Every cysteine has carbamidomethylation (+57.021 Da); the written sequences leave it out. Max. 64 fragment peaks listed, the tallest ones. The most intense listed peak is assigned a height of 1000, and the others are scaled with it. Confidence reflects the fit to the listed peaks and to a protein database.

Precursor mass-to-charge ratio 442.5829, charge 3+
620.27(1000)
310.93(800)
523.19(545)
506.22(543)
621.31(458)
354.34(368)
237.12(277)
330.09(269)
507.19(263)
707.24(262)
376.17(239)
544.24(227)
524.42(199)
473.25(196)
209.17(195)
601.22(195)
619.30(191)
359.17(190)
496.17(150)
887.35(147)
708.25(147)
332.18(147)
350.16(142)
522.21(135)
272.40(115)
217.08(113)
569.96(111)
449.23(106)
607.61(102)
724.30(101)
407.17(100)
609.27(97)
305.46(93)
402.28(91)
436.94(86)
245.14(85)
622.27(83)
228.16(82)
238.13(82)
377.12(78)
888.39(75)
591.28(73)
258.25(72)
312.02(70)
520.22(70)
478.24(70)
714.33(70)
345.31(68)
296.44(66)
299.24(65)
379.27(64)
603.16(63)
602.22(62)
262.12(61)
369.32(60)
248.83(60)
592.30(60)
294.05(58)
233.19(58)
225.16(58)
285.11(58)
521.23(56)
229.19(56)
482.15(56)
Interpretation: HVLVGISPFNSR
Reliability: 0.99
PTMs: none
Share of listed intensity explained: 47%
Bonds covered: 9 of 11
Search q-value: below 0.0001
From protein: Cyclo(L-leucyl-L-leucyl) synthase (yvmC, O34351)
Order taken from the database: H1-V2, S11-R12
Fragment annotation:
620.27(1000) [y(5)]
310.93(800) [n/a]
523.19(545) [y(4)]
506.22(543) [b(5)]
621.31(458) [y(5) iso1]
354.34(368) [y(6)++]
237.12(277) [b(2)]
330.09(269) [n/a]
507.19(263) [n/a]
707.24(262) [y(6)]
376.17(239) [y(3)]
544.24(227) [n/a]
524.42(199) [n/a]
473.25(196) [n/a]
209.17(195) [a(2)]
601.22(195) [n/a]
619.30(191) [b(6)]
359.17(190) [n/a]
496.17(150) [n/a]
887.35(147) [n/a]
708.25(147) [y(6) iso1]
332.18(147) [b(3)-H2O]
350.16(142) [b(3)]
522.21(135) [n/a]
272.40(115) [n/a]
217.08(113) [n/a]
569.96(111) [n/a]
449.23(106) [b(4)]
607.61(102) [n/a]
724.30(101) [n/a]
407.17(100) [n/a]
609.27(97) [n/a]
305.46(93) [n/a]
402.28(91) [n/a]
436.94(86) [n/a]
245.14(85) [n/a]
622.27(83) [n/a]
228.16(82) [n/a]
238.13(82) [n/a]
377.12(78) [y(3) iso1]
888.39(75) [n/a]
591.28(73) [n/a]
258.25(72) [n/a]
312.02(70) [n/a]
520.22(70) [n/a]
478.24(70) [a(5)]
714.33(70) [n/a]
345.31(68) [n/a]
296.44(66) [n/a]
299.24(65) [n/a]
379.27(64) [n/a]
603.16(63) [n/a]
602.22(62) [n/a]
262.12(61) [y(2)]
369.32(60) [n/a]
248.83(60) [n/a]
592.30(60) [n/a]
294.05(58) [n/a]
233.19(58) [n/a]
225.16(58) [b(4)++]
285.11(58) [n/a]
521.23(56) [n/a]
229.19(56) [n/a]
482.15(56) [n/a]

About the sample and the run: Taxonomy: Bacillus subtilis subsp. subtilis NCIB 3610 = ATCC 6051 = DSM 10. Experimental condition: strain: NCIB 3610; material: pellicle biofilm cells; time: 32 h. Cleaved with trypsin. These are HCD spectra. The fragment scans are low resolution (about ±0.5 m/z).